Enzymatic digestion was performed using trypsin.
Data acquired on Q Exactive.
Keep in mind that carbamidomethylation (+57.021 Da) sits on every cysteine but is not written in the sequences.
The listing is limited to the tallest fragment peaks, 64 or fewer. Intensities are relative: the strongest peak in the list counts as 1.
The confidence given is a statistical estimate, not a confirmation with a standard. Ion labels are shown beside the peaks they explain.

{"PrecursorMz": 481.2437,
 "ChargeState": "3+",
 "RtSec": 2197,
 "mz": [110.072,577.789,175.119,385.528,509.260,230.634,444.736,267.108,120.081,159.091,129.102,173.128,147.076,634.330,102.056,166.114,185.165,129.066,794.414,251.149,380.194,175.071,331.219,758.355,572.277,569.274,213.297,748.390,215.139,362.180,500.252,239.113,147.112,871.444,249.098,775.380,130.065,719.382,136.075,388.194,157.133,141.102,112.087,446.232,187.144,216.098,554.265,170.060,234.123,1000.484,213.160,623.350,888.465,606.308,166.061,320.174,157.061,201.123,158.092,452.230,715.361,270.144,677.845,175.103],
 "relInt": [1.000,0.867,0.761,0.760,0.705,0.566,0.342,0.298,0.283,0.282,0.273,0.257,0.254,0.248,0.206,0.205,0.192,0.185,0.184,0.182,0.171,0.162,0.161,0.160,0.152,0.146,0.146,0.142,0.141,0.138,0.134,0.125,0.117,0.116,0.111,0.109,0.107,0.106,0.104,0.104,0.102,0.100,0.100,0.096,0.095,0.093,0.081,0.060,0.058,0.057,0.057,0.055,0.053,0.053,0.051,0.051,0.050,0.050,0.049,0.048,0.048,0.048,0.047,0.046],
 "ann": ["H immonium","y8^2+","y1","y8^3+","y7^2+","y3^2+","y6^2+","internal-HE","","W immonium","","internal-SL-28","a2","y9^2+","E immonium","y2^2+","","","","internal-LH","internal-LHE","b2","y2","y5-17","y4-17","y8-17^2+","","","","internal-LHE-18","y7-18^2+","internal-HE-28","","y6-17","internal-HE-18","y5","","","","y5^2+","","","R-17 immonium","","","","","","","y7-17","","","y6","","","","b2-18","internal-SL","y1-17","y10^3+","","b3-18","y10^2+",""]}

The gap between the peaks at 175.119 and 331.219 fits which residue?
The gap comes to 156.100. The residue that fits is arginine (R), residue mass 156.101.

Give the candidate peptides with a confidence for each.
  SSLHELWEERR [99%]